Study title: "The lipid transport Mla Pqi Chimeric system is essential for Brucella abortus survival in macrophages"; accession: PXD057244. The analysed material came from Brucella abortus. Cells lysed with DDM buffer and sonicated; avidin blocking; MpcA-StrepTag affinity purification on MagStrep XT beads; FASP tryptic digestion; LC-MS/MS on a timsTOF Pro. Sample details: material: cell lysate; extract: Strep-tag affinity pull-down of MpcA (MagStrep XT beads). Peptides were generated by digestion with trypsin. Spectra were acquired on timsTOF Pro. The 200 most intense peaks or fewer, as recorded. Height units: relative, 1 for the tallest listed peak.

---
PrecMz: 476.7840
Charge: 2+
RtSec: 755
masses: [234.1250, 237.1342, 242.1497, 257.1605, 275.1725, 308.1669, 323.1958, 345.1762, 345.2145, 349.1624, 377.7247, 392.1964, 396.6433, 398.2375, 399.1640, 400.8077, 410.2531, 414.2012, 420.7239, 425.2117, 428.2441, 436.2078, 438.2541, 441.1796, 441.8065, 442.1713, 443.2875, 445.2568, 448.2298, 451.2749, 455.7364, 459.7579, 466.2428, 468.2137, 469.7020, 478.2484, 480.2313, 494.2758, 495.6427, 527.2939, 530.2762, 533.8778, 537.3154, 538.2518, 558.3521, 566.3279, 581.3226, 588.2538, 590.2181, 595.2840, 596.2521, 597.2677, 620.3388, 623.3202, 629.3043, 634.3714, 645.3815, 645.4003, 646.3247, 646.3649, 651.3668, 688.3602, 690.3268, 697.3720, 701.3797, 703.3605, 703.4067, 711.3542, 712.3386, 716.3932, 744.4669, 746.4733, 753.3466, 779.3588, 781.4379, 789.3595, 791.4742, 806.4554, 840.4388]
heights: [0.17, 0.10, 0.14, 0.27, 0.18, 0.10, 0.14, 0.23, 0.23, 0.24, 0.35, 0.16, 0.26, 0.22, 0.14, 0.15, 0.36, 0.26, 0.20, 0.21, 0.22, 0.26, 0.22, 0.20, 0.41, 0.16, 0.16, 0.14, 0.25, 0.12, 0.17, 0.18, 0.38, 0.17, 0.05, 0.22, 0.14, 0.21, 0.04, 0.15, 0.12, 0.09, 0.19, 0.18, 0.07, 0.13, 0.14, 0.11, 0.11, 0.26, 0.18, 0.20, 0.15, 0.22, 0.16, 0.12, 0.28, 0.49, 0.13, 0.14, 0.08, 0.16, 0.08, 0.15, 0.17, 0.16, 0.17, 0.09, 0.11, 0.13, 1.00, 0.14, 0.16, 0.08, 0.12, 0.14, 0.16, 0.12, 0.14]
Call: AHVSAVLQK (99%)
Modified residues: none
Formula: C42H73N13O12
Bond coverage: 6 of 8
Species: Brucella abortus
Precursor neutral mass: 951.553 Da
Residues the ladder does not order: A1-H2, V6-L7
Peaks accounted for:
  257.16 y2-H2O
  275.17 y2
  308.17 b3
  323.20 y6²⁺
  448.23 b5-H2O
  466.24 b5
  558.35 y5
  645.40 y6
  744.47 y7
  806.46 b8